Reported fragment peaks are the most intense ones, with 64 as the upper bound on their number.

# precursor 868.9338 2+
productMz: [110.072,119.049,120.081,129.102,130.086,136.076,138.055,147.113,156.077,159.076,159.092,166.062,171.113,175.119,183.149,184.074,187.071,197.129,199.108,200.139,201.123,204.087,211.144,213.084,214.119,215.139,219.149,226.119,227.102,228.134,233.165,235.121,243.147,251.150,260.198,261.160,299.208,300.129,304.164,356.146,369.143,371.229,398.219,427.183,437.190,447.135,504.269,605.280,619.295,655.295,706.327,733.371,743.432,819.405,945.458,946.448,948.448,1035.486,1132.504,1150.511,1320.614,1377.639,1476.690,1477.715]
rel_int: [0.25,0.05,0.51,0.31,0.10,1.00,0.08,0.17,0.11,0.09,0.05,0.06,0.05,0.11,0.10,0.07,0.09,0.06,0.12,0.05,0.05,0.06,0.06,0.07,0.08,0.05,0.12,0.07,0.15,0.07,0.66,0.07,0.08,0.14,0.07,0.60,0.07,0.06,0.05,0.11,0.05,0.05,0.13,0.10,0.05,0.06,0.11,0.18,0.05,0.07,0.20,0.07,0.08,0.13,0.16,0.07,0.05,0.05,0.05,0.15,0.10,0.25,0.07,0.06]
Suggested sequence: IFVGGLS[Formyl]SEISDDEIK, fairly confident, 85%
Chemical formula: C76H121N17O29
Precursor mass error: +0.8 ppm
Stretches of unproven order: I1-F2, G5-L6, D13-E14
Labelled peaks:
147.11 y1
260.20 y2
504.27 y4
619.30 y5
706.33 y6
819.41 y7
948.45 y8
1035.49 y9
1150.51 y10
1320.61 y12
1377.64 y13
1476.69 y14
261.16 b2
129.10 y1-H2O
130.09 y1-NH3
371.23 y3-H2O
1132.50 y10-H2O
243.15 b2-H2O
233.17 a2
171.11 GL internal
201.12 IS internal
214.12 VGG internal
228.13 GGL internal
304.16 FVG internal
447.14 SDDE internal
120.08 immonium F

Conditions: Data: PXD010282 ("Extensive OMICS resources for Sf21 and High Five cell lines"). The study's record names Spodoptera frugiperda and Trichoplusia ni. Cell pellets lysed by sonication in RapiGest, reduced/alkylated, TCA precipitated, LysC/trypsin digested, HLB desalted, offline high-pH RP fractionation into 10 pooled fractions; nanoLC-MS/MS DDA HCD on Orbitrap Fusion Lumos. Cleavage enzyme: trypsin. Note that fragments of known charge are reported as if singly charged.